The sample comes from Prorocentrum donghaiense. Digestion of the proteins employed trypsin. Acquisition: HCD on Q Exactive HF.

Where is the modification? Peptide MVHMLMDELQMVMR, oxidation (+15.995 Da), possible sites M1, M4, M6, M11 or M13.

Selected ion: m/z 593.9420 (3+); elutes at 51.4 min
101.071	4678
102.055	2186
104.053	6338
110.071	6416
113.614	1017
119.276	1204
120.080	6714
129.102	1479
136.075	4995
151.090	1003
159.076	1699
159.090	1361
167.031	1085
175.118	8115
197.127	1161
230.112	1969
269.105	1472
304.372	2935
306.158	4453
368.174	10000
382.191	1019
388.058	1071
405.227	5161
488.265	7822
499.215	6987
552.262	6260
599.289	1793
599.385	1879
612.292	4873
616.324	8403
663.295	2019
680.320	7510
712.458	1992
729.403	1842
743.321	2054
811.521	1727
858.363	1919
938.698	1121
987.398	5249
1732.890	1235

Checked against y2 at 306.158 and y3 at 405.227: M11 fits, no fit for M13. Agreement with y4 at 552.262, y5 at 680.320 and b8 at 987.398 is found for M11 but not for M6. The signal assigned to b4 at 499.215, y4 at 552.262 and y5 at 680.320 is compatible with M11 and not with M4. MVHMLMDELQM[Oxidation]VMR, with M11 as the site.

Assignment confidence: 98%
Matched peaks: immonium Q at 101.071, immonium E at 102.055, immonium M at 104.053, immonium H at 110.071, y1 at 175.118, int. HM at 269.105, y2 at 306.158, b3 at 368.174, int. HML at 382.191, y3 at 405.227, y4-CH4SO at 488.265, b4 at 499.215, y4 at 552.262, b5 at 612.292, y5-CH4SO at 616.324, y5-NH3 at 663.295, y5 at 680.320, y6-CH4SO at 729.403, b7 at 858.363, b8 at 987.398